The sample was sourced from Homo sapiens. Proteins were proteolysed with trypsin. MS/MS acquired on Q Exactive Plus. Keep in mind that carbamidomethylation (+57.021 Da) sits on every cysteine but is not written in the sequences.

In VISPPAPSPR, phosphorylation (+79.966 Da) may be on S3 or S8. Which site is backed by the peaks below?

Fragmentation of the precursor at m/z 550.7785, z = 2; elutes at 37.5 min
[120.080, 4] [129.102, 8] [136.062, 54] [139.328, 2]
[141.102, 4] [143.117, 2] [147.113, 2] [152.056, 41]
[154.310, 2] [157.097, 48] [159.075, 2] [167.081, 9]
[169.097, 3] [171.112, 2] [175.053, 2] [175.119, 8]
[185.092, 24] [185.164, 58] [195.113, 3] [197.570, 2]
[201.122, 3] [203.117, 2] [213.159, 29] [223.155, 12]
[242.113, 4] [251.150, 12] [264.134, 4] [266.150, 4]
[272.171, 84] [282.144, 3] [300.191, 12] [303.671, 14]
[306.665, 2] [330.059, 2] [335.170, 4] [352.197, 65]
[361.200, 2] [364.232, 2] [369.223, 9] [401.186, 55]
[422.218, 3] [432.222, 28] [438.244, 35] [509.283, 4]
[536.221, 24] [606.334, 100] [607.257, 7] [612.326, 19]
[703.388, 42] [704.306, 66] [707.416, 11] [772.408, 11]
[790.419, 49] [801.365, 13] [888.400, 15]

A modification at S8 accounts for y7^2+ at 401.186, y4 at 536.221 and y6 at 704.306, whereas one at S3 does not. The modification lies on S8, hence VISPPAPS[Phospho]PR.

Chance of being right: 0.99
Peak labels:
175.119: y1
272.171: y2
536.221: y4
607.257: y5
704.306: y6
801.365: y7
401.186: y7^2+
888.400: y8
213.159: b2
300.191: b3
438.244: y4-H3PO4
509.283: y5-H3PO4
606.334: y6-H3PO4
303.671: y6-H3PO4^2+
703.388: y7-H3PO4
352.197: y7-H3PO4^2+
790.419: y8-H3PO4
185.164: a2
141.102: int. PA-CO
157.097: int. SP-CO
167.081: int. SP-H2O
169.097: int. PA
185.092: int. SP
195.113: int. PP
201.122: int. IS
264.134: int. SPP-H2O
266.150: int. PPA
282.144: int. SPP